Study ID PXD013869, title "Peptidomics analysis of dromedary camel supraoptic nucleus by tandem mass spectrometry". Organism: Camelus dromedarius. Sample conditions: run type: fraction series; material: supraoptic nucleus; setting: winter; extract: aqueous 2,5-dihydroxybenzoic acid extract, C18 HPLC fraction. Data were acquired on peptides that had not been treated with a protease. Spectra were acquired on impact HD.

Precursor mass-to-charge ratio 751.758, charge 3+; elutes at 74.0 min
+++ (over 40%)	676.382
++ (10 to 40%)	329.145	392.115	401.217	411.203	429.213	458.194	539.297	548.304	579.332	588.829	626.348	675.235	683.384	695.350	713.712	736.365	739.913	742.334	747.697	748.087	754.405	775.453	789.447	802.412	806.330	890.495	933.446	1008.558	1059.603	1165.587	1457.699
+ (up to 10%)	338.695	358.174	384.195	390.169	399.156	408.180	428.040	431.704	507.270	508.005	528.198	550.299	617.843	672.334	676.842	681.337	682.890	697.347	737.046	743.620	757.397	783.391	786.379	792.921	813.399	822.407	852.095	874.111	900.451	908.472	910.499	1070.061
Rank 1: SGQAAGRPLVASVGLNVPASVRF (confidence 90%)
Share of listed intensity explained: 32%
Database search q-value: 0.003
Organism: Camelus dromedarius
Order taken from the database: S1-A11, A19-F23
Matched peaks: 338.695 y6^2, 539.297 b12-18^2, 548.304 b12^2, 579.332 y5, 588.829 b13-18^2, 626.348 b14^2, 676.382 y6, 682.890 b15^2, 739.913 b16^2, 775.453 y7, 789.447 b17^2, 1008.558 b11, 1059.603 y10